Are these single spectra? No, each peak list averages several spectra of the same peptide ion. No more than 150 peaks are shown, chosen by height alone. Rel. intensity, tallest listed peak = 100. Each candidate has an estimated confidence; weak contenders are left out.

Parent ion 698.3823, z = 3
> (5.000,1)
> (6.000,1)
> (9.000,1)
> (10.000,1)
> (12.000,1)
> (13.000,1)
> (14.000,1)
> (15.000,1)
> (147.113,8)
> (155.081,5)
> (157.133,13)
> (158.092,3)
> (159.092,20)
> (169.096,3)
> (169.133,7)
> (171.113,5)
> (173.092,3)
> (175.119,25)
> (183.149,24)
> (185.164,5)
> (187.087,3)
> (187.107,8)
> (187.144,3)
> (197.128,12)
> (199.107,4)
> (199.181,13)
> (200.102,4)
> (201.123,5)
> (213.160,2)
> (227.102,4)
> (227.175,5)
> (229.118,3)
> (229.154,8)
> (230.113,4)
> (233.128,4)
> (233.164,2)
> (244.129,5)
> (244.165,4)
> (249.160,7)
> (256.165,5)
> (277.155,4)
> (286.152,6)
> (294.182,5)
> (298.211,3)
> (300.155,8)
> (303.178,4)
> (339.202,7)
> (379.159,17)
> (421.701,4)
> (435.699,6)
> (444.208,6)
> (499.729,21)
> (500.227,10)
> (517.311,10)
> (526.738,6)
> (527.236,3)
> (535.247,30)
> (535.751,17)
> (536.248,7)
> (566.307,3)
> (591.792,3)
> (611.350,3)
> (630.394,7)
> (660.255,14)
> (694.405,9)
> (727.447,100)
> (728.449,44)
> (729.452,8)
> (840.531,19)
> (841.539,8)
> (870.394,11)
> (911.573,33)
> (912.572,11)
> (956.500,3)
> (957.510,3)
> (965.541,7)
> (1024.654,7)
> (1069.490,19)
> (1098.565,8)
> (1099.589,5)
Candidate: FHNC(+57.02)TPIQALALPLTLAGR
Confidence in the match: 0.99
Bonds covered: 12 of 18; Protein: ATP-dependent RNA helicase RhlB (rhlB, P0A8J8); Position in protein: 29-47; Residues whose order the peaks leave open: F1-T5, T15-L16, A17-G18
Fragment matches:
727.447 y7
728.449 y7 isotope
911.573 y9
535.247 b9++
175.119 y1
499.729 b8++
840.531 y8
1069.490 b9
379.159 b6++
535.751 b9++ isotope
660.255 b5
870.394 b7
912.572 y9 isotope
517.311 y5
500.227 b8++ isotope
841.539 y8 isotope
729.452 y7 2nd isotope
339.202 int. PIQ
536.248 b9++ 2nd isotope
630.394 y6
1024.654 y10
435.699 b7++
286.152 y3-NH3
526.738 b9-NH3++
171.113 int. TP-CO
256.165 int. ALA
199.107 int. TP
303.178 y3
200.102 int. QA
527.236 b9-NH3++ isotope
591.792 b10++
158.092 y1-NH3
298.211 int. LAL

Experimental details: The biological material was derived from Escherichia coli. Peptides were fragmented with HCD.